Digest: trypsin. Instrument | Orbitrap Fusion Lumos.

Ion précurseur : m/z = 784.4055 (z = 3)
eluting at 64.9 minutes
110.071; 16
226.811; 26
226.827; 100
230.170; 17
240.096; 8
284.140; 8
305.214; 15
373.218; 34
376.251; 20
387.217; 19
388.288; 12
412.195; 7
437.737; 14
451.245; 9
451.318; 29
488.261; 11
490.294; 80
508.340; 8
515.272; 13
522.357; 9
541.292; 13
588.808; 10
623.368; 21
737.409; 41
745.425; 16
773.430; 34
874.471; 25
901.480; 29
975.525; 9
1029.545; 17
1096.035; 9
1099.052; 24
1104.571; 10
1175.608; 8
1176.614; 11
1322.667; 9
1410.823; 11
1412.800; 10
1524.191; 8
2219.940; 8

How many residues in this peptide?
15 residues long.

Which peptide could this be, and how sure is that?
(+304.21)-ANPWQQFAETHNK(+304.21)GD (prob. 0.99)

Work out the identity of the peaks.
y3 +K(+304.21)GD (623.368), y4 +N (737.409), y5 +H (874.471), y5++ (437.737), y6 +T (975.525), y6++ (488.261), y7 +E (1104.571), y8 +A (1175.608), y9 +F (1322.667), b1 +(+304.21)-A (376.251), b2 +N (490.294), b4 +PW (773.430), b5 +Q (901.480), b6 +Q (1029.545), b7 +F (1176.614), int(PW) (284.140), int(PWQ) (412.195), imm(H) (110.071), whole tag (305.214)

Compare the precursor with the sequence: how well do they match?
Against the calculated m/z of 784.4057, the error is -0.2 ppm.

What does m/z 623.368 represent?
That's y3 at m/z 623.368, in other words the last 3 residues (KGD), charge 1+.

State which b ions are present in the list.
b1, b2, b4, b5, b6 and b7.

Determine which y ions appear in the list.
y3, y4, y5, y6, y7, y8 and y9.